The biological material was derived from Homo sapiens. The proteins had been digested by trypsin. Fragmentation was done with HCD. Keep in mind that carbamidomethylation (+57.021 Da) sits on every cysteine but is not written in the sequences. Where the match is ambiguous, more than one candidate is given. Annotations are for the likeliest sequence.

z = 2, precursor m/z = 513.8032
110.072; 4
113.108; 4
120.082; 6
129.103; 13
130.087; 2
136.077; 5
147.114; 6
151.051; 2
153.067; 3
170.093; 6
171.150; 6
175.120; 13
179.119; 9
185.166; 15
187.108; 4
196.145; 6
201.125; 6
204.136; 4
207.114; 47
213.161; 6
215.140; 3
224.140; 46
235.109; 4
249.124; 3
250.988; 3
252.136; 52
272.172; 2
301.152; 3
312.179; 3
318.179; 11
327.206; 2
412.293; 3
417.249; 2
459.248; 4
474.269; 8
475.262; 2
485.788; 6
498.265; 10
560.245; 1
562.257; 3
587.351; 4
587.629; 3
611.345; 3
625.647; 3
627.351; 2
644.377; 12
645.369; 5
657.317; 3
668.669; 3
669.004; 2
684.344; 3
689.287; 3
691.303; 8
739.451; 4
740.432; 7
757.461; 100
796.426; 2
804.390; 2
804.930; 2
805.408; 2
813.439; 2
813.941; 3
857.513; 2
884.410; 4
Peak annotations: {"147.114": "y1", "204.136": "y2", "318.179": "y3", "417.249": "y4", "474.269": "y5", "587.351": "y6", "644.377": "y7", "757.461": "y8", "129.103": "y1-H2O", "130.087": "y1-NH3", "187.108": "y2-NH3", "301.152": "y3-NH3", "627.351": "y7-NH3", "740.432": "y8-NH3", "252.136": "b2-H2O", "185.166": "internal VL-CO", "213.161": "internal VL", "327.206": "internal GLGV"}
Best candidate: [Acetyl]-QVLGLGVNGK
ID confidence: very high
Formula: C45H79N13O14
Calculated mass: 1025.5869 Da
Mass error: +4.8 ppm
Bonds covered: 8 of 9
From protein: MAP kinase-activated protein kinase 3 (MAPKAPK3, Q16644)
Protein positions: 48-57
Species: Homo sapiens
Precursor neutral mass: 1025.592 Da
Order not fixed by the main ion series: Q1-V2